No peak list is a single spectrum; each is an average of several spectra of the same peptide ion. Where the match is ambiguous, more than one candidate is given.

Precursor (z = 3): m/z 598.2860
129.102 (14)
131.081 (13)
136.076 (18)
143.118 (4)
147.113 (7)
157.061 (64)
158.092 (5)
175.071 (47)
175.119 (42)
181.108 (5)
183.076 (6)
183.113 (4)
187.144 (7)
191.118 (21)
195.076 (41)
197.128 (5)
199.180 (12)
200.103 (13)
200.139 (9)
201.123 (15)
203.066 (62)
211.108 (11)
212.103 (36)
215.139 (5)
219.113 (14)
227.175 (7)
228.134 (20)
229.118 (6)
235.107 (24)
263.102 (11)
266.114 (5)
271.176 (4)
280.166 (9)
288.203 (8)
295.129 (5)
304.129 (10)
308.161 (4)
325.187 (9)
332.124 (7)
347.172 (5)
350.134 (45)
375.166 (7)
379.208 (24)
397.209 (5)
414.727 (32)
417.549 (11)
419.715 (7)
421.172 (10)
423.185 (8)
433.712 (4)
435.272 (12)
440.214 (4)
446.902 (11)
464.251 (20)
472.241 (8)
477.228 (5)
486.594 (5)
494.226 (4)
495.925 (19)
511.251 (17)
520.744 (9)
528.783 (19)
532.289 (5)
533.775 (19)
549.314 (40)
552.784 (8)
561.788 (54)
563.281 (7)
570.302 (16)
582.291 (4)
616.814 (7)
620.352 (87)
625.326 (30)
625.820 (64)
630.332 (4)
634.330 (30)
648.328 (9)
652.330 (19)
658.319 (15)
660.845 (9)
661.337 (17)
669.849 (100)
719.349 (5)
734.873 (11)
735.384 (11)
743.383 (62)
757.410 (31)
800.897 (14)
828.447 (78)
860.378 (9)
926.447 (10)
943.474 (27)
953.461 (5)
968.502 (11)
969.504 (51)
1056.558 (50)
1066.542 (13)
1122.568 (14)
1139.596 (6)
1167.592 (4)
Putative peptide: SDFAQM[Carbamidomethyl]LDAHANFLR
Match confidence: near certain
Modifications: carbamidomethylation on M6
Chemical formula: C78H117N23O24S
Monoisotopic mass: 1791.8363 Da
Bond coverage: 12 of 14
Order not fixed by the main ion series: S1-D2, Q5-M6
Peak labels: y1-NH3 158.092, a2 175.071, y1 175.119, b2 203.066, y2-NH3 271.176, y2 288.203, b3-H2O 332.124, internal FAQ 347.172, b3 350.134, y6++ 379.208, y7++ 414.727, b4 421.172, y3 435.272, y8++ 472.241, y9++ 528.783, y4-NH3 532.289, y4 549.314, y5 620.352, y6 757.410, y7 828.447, y8-NH3 926.447, y8 943.474, y9 1056.558

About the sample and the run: Biological source: Escherichia coli. The spectra were recorded with HCD fragmentation.